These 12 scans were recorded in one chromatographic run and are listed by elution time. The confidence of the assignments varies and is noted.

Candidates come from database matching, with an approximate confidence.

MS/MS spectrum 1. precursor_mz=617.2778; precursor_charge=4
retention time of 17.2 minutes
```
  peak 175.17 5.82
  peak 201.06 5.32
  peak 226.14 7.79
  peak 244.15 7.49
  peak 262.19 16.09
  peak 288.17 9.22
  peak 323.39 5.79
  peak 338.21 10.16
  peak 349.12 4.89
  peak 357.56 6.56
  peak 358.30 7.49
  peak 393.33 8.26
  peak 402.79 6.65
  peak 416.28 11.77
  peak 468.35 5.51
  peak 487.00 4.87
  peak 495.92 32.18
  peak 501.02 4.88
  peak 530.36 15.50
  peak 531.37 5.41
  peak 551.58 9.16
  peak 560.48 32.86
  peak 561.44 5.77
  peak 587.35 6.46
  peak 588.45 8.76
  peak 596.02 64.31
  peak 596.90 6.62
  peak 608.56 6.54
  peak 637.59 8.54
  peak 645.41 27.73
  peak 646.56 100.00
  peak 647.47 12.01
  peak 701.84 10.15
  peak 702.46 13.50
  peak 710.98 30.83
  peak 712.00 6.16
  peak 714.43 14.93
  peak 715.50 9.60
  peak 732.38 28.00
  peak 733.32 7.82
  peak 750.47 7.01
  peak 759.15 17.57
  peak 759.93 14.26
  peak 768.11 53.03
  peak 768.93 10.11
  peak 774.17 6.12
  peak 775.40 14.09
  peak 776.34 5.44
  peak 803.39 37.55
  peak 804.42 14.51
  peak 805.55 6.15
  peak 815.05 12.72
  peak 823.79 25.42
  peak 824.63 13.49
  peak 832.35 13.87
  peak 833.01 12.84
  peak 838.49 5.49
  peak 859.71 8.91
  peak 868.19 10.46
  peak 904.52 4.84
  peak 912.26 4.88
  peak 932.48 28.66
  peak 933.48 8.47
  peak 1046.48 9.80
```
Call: INGFPNAFWGWGGEDDDLWNR
Est. probability: 90%
Elemental formula: C114H148N30O33
Fragment assignments:
y1+	175.17
y9++	560.48
y4+	588.45
b7+	714.43
y13++	803.39
y15++	912.26

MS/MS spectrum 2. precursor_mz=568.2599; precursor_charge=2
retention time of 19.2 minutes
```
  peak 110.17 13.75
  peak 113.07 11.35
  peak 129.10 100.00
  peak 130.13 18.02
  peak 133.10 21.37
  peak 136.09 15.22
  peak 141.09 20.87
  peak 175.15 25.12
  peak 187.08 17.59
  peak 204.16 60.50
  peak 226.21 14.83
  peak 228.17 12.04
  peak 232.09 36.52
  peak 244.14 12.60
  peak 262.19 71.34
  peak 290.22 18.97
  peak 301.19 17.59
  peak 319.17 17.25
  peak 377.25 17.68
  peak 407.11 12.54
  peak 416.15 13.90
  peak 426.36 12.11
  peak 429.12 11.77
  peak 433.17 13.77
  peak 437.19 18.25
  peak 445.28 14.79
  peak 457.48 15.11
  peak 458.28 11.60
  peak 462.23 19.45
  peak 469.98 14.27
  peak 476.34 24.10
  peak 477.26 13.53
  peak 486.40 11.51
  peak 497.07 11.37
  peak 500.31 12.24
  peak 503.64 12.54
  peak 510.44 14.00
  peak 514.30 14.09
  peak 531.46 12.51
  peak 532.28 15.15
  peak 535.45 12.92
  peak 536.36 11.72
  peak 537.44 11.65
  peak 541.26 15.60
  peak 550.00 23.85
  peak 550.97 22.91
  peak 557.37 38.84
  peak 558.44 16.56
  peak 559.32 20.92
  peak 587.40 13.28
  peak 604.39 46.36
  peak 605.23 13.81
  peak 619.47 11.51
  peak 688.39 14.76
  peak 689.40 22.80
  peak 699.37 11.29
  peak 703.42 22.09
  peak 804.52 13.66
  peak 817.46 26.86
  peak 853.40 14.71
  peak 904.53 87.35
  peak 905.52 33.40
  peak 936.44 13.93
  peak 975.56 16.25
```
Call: C(cam)ASNVQVDSR
Est. probability: 99%
Elemental formula: C43H74N16O18S
Organism: Mus musculus
Fragment assignments:
a1+	133.10
y1+	175.15
a2+	204.16
b2+	232.09
y2-H2O+	244.14
y2+	262.19
b3-H2O+	301.19
b3+	319.17
y3+	377.25
b4-NH3+	416.15
b4+	433.17
y4+	476.34
b5-H2O+	514.30
b5+	532.28
prec-H2O++	559.32
y5+	604.39
y5+ isotope	605.23
y6+	703.42
y7+	817.46
y8+	904.53
y8+ isotope	905.52
y9+	975.56

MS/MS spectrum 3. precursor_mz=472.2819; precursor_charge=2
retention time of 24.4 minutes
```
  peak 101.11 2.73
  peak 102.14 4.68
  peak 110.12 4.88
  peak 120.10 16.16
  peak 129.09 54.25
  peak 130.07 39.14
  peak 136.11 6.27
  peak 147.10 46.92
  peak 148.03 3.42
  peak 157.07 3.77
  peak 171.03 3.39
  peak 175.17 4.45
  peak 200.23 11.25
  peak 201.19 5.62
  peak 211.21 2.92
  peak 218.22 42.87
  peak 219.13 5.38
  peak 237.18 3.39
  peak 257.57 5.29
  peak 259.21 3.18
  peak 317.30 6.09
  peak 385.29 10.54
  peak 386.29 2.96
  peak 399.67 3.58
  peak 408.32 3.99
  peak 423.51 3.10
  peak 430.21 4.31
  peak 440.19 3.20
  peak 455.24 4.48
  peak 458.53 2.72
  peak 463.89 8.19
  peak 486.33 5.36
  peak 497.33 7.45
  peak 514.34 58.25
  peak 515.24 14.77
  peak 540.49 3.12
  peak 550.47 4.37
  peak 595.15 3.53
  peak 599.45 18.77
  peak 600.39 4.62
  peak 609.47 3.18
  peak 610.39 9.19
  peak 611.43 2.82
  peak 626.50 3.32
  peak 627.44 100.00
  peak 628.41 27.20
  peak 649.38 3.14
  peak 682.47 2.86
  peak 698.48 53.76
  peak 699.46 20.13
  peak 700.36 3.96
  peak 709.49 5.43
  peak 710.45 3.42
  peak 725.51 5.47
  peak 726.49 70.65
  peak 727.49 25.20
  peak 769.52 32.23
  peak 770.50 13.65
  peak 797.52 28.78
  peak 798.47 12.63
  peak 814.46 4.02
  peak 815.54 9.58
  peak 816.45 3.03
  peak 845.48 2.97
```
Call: RVEELVAK
Est. probability: 80%
Runners-up: none of these - 20%
Fragment assignments:
a1+	129.09
y1+	147.10
y2-H2O+	200.23
y2+	218.22
y3+	317.30
b3+	385.29
b3+ isotope	386.29
a4+	486.33
b4-NH3+	497.33
b4+	514.34
b4+ isotope	515.24
a5+	599.45
b5-H2O+	609.47
b5-NH3+	610.39
b5-NH3+ isotope	611.43
b5+	627.44
b5+ isotope	628.41
b6-NH3+	709.49
b6+	726.49
b6+ isotope	727.49
b7+	797.52
b7+ isotope	798.47

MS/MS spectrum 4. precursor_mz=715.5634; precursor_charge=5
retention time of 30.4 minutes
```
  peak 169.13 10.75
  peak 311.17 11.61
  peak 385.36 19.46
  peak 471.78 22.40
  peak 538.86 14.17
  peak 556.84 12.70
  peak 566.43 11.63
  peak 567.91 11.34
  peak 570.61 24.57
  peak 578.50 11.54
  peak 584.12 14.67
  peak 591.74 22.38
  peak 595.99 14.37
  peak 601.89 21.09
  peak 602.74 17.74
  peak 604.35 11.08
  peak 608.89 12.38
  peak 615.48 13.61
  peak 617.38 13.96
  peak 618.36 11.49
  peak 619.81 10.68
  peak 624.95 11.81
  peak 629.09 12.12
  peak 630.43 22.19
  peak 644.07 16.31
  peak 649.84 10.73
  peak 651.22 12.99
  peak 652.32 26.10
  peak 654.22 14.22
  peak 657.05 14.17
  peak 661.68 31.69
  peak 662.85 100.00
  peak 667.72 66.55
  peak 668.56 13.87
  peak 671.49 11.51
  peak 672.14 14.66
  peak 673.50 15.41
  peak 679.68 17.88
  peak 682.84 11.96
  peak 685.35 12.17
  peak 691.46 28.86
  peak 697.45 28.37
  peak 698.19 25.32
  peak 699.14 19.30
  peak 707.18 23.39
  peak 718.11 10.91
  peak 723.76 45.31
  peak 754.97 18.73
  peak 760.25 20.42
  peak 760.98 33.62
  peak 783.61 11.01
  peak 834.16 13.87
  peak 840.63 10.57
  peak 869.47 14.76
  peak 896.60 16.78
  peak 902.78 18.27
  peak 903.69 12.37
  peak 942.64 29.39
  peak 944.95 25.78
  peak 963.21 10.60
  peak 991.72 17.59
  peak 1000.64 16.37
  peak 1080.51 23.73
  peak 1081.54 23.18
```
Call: no peptide assigned

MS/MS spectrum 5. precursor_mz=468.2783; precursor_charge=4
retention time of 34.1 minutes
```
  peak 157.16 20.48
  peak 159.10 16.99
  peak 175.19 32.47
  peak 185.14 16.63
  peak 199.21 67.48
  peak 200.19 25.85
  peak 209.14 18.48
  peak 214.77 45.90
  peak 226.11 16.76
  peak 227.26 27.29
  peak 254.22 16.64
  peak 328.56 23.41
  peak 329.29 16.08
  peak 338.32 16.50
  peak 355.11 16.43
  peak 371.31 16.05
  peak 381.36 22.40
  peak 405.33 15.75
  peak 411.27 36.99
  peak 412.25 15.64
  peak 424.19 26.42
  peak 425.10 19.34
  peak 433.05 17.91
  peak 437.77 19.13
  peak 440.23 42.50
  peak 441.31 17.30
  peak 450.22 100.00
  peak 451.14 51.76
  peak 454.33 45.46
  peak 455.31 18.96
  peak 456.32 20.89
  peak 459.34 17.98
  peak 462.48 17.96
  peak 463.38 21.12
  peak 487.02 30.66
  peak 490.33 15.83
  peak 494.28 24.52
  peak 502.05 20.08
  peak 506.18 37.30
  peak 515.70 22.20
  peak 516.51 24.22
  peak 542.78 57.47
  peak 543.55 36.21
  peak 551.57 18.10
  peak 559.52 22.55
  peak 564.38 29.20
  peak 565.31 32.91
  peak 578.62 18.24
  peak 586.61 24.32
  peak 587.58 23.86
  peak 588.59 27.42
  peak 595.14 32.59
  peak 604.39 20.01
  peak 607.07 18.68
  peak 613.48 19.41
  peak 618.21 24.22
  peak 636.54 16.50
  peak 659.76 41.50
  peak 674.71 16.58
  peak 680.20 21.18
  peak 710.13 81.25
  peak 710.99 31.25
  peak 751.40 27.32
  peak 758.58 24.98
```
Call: LLQPTEAPRKPANPPIK
Est. probability: 70%
Runners-up: none of these - 30%
Fragment assignments:
a2+	199.21
b2-H2O+	209.14
b2+	227.26
b3+	355.11
b11+++	411.27
y8++	433.05
y12+++	440.23
y4+	454.33
y4+ isotope	455.31
y14+++	506.18
y11++	595.14
y12++	659.76
y13++	710.13
y14++	758.58

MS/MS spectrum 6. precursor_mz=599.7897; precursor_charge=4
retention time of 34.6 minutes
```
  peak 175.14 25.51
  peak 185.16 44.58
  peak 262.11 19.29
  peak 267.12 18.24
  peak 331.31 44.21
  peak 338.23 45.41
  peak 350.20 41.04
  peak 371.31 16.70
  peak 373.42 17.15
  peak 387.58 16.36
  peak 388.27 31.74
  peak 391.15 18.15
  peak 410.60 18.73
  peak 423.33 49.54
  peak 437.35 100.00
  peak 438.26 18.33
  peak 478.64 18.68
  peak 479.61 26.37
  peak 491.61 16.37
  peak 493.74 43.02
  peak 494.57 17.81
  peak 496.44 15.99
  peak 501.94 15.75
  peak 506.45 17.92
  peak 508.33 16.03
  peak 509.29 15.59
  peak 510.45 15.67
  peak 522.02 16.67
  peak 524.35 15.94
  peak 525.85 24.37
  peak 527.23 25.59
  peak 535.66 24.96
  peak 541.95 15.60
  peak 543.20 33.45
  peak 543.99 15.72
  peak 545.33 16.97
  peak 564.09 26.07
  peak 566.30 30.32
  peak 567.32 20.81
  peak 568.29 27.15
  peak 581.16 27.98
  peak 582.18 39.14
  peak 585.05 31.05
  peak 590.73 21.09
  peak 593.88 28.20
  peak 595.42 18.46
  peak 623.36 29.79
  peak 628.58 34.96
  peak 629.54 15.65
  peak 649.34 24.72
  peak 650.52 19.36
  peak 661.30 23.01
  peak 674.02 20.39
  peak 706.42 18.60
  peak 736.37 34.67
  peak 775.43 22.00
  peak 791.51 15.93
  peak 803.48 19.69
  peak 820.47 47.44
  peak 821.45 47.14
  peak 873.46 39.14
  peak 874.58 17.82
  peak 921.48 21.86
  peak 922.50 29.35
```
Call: unidentified

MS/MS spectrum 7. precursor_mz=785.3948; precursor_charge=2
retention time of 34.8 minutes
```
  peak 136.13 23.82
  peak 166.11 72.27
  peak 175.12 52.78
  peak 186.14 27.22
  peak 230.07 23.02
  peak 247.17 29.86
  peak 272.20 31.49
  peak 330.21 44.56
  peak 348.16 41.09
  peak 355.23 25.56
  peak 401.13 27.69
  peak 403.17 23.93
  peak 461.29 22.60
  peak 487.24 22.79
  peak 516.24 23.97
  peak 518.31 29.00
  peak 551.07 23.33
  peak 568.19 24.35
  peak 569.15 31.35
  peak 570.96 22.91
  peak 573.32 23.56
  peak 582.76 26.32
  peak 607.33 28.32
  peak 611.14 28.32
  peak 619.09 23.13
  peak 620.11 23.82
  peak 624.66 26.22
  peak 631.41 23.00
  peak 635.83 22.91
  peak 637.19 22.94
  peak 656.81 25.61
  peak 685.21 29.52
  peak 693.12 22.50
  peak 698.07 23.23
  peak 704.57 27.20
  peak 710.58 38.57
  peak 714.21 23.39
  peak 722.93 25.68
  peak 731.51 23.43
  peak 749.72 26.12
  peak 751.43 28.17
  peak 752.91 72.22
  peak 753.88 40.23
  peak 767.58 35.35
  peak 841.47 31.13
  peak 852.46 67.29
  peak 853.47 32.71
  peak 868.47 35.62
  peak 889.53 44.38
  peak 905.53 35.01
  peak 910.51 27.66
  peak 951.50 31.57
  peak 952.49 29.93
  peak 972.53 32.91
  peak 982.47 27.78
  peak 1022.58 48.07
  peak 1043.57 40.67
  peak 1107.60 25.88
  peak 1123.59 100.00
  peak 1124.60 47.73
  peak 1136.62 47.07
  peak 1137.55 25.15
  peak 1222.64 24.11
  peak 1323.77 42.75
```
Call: VM(ox)TVTAVTTTATSDR
Est. probability: 98%
Elemental formula: C63H112N18O26S
Organism: Mus musculus
Fragment assignments:
y1+	175.12
b2-NH3+	230.07
b2+	247.17
y2-H2O+	272.20
b3-H2O+	330.21
b3+	348.16
y4-NH3+	461.29
y7+	751.43
y8+	852.46
y8+ isotope	853.47
y9+	951.50
y10+	1022.58
y11+	1123.59
y11+ isotope	1124.60
y12+	1222.64
y13+	1323.77

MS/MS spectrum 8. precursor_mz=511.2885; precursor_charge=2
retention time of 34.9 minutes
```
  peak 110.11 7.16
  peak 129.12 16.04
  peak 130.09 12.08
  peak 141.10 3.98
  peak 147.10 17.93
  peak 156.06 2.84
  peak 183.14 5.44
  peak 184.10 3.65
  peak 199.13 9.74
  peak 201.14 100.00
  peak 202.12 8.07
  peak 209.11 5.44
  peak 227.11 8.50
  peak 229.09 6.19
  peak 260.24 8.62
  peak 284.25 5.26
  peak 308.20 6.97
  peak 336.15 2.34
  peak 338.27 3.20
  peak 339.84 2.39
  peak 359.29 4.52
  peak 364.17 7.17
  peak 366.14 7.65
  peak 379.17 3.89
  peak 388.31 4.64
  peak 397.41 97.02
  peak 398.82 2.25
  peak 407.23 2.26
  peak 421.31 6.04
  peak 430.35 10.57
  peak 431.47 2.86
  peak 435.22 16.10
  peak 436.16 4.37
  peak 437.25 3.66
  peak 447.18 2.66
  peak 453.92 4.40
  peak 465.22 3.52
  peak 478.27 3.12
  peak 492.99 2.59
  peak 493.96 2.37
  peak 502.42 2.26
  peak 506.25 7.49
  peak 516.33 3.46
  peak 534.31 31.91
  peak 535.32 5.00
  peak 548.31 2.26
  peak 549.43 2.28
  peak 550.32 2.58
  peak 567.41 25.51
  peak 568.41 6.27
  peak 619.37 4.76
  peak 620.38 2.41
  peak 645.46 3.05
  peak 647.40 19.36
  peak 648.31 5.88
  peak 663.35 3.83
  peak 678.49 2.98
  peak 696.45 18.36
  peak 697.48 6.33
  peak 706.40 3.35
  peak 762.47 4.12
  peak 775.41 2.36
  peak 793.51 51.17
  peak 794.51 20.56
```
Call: DLPEHAVLK
Est. probability: 99%
Elemental formula: C46H76N12O14
Organism: Mus musculus
Fragment assignments:
imm H	110.11
y1-H2O+	129.12
y1+	147.10
a2+	201.14
b2+	229.09
y2+	260.24
b3-H2O+	308.20
y3+	359.29
y7++	397.41
y4+	430.35
y4+ isotope	431.47
y5-H2O+	549.43
y5+	567.41
y5+ isotope	568.41
b6+	663.35
y6-H2O+	678.49
y6+	696.45
y6+ isotope	697.48
b7+	762.47
y7-H2O+	775.41
y7+	793.51
y7+ isotope	794.51

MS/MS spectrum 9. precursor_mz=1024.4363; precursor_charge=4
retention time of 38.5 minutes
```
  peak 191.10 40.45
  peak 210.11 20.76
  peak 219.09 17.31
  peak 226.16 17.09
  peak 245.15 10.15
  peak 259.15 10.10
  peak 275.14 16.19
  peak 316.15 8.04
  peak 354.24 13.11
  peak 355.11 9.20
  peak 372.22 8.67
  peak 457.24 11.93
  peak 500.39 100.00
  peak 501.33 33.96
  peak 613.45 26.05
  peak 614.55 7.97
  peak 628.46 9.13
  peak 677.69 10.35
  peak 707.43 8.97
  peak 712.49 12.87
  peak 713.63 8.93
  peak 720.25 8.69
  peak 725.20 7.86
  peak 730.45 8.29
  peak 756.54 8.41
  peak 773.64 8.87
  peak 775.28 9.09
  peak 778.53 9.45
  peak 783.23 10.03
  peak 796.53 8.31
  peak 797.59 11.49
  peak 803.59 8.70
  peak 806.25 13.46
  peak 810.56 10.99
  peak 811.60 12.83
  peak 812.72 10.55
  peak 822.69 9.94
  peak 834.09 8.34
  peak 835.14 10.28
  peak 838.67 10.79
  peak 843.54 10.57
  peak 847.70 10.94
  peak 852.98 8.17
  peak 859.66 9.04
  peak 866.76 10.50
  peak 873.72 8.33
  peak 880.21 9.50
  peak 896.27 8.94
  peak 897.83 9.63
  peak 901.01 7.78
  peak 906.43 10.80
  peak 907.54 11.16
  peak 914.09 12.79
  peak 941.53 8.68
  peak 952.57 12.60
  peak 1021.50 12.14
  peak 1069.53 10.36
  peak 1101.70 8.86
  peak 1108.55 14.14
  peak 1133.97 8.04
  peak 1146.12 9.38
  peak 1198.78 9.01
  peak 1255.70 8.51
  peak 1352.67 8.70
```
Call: M(ox)APPPKEVEEDSEDEEM(ox)SEDEDDSSGEEEVVIPQKK
Est. probability: 90%
Elemental formula: C166H260N40O76S2
Organism: Mus musculus
Fragment assignments:
a2+	191.10
b2+	219.09
y2+	275.14
b3+	316.15
y4+	500.39
y4+ isotope	501.33
y5+	613.45
y5+ isotope	614.55
y11++	628.46
y6+	712.49
y7+	811.60
y17++	952.57
y9+	1069.53
y20++	1133.97
y10+ or y21++	1198.78
y11+	1255.70

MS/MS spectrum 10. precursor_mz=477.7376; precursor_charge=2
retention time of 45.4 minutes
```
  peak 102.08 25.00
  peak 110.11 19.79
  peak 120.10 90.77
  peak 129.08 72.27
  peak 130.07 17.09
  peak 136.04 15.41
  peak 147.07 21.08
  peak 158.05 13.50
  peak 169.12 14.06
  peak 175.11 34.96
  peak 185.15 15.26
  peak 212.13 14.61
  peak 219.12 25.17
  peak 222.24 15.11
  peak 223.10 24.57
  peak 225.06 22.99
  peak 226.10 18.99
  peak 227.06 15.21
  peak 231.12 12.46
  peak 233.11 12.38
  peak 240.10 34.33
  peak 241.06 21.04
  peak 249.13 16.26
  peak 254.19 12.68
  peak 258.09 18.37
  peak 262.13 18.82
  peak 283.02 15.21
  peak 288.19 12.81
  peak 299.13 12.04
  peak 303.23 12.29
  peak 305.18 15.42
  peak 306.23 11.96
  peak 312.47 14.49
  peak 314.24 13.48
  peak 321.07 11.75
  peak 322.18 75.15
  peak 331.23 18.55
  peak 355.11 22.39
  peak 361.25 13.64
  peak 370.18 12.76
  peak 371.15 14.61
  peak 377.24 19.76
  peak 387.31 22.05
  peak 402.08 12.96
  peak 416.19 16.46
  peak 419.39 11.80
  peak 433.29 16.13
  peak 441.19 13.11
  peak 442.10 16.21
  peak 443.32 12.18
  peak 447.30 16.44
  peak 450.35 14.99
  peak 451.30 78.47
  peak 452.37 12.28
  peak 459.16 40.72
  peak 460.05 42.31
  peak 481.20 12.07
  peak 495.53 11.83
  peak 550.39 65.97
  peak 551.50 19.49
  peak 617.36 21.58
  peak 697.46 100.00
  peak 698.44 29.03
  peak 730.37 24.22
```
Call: EQFVEFR
Est. probability: 90%
Elemental formula: C44H63N11O13
Organism: Mus musculus
Fragment assignments:
a1+	102.08
imm F	120.10
y1+	175.11
b2-H2O+	240.10
b2+	258.09
y2-NH3+	305.18
y2+	322.18
a3+	377.24
b3-H2O+	387.31
y3-H2O+	433.29
y3+	451.30
y3+ isotope	452.37
y4+	550.39
y4+ isotope	551.50
y5+	697.46
y5+ isotope	698.44

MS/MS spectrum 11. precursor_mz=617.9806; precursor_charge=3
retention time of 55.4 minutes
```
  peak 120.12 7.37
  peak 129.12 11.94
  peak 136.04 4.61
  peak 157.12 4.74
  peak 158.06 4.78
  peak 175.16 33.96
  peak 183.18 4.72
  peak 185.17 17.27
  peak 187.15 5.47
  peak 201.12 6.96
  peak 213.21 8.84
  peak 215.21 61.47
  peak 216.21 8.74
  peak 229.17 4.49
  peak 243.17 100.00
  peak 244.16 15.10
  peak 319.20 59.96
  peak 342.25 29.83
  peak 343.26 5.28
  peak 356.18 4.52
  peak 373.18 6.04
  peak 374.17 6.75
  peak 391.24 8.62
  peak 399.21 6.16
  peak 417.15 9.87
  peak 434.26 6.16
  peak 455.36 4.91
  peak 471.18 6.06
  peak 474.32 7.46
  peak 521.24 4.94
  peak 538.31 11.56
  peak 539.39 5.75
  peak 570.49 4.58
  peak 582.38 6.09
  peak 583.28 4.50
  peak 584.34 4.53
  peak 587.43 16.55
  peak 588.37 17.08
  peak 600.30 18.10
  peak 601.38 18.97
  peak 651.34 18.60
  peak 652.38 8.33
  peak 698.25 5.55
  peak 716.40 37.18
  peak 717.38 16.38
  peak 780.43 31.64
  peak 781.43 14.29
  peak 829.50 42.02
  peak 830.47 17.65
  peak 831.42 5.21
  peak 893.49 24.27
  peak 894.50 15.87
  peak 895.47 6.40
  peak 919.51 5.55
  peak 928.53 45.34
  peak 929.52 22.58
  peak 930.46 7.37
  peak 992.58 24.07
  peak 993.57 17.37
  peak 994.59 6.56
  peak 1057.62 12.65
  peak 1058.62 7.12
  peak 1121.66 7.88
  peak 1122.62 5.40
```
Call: unidentified

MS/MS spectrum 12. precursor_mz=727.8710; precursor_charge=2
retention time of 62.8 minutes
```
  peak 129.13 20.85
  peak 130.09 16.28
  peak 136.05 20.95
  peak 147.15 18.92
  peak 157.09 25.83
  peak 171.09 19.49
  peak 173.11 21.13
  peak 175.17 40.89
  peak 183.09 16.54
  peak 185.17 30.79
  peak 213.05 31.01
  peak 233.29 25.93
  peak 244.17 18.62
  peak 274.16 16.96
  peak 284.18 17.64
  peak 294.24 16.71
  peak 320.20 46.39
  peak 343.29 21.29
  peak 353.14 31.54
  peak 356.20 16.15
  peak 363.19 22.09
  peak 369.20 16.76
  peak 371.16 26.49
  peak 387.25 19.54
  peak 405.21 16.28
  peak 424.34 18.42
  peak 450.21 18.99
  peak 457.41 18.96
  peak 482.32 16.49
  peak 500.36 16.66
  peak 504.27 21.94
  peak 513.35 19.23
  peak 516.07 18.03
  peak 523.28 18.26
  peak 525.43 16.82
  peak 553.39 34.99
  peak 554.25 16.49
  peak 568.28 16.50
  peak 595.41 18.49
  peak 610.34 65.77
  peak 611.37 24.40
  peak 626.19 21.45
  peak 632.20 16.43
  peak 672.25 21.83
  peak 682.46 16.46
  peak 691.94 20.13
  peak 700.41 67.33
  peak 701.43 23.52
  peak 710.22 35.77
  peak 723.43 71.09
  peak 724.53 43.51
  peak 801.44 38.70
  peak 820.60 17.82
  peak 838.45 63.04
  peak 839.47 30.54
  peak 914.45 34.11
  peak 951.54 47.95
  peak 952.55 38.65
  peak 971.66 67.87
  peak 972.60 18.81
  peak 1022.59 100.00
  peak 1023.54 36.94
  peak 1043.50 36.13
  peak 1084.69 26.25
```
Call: no confident match

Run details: The specimen is from Mus musculus. Proteolysis was carried out with trypsin. Fragment m/z values are accurate only to about 0.5.